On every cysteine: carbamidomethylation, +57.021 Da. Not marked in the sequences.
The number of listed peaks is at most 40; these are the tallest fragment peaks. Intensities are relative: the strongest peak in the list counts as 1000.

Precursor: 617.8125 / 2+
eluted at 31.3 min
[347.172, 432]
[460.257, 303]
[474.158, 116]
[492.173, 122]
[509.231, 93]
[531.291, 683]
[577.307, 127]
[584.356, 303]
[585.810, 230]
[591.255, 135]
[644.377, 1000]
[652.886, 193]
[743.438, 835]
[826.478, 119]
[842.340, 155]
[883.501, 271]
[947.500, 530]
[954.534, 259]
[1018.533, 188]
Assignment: TDAGM[+15.9949]VLAIGDR
Match probability: 0.99
Modified residues: oxidation on M5
Elemental formula: C50H87N15O19S
Precursor error: +6.6 ppm
Backbone bonds with an ion: 7 of 11
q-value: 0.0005
Matched peaks: y3+ = 347.17, y4+ = 460.26, y5+ = 531.29, y6+ = 644.38, y7+ = 743.44, y9+ = 947.50, y10+ = 1018.53, b5+ = 492.17, b6+ = 591.26, y8-CH4SO+ = 826.48, y9-CH4SO+ = 883.50, b5-H2O+ = 474.16, p-CH4SO++ = 585.81

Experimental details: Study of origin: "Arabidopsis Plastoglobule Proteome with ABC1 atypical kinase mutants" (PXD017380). The biological source of the sample is Arabidopsis thaliana. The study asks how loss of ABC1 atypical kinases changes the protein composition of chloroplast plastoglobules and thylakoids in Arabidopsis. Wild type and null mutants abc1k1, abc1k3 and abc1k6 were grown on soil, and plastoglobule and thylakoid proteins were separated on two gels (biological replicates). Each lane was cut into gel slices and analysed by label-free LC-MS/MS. Recorded for this sample: strain: Col-0; time: 2.5 weeks growth; medium: soil, 16 hour photoperiod. Proteins were digested with trypsin. Note that the instrument was Q Exactive.